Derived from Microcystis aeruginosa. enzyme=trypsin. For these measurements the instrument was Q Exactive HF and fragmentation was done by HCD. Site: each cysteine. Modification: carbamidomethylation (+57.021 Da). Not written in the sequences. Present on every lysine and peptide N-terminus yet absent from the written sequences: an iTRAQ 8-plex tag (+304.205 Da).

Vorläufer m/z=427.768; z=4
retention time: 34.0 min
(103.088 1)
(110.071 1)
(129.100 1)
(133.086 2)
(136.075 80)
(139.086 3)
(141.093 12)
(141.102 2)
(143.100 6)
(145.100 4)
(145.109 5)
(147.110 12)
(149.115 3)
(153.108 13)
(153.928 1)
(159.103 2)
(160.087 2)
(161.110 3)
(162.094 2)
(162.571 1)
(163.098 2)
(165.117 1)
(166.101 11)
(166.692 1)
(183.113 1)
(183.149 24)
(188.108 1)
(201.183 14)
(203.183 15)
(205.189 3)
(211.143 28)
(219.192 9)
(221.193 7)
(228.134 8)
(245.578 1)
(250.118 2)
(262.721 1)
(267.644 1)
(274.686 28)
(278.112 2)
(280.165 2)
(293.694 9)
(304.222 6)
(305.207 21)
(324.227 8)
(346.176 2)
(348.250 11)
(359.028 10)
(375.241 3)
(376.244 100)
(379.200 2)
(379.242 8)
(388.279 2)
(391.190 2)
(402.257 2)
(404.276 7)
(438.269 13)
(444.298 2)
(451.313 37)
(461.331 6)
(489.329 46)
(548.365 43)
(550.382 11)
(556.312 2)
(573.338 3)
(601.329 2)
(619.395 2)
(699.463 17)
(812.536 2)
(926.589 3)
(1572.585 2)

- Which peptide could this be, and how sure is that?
  AIPLLNYAPK
Confidence: very strong

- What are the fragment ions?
  376.244 b1+
136.075 Imm-Y
489.329 b2+
548.365 y2+
451.313 y1+
211.143 int IP
274.686 y2++
183.149 int IP-CO
305.207 intact tag
699.463 b4+
438.269 int PLLN
348.250 a1+
324.227 int IPL
228.134 int LN
461.331 a2+
926.589 b6+
391.190 int LNY
619.395 y3+
601.329 int PLLNY
278.112 int NY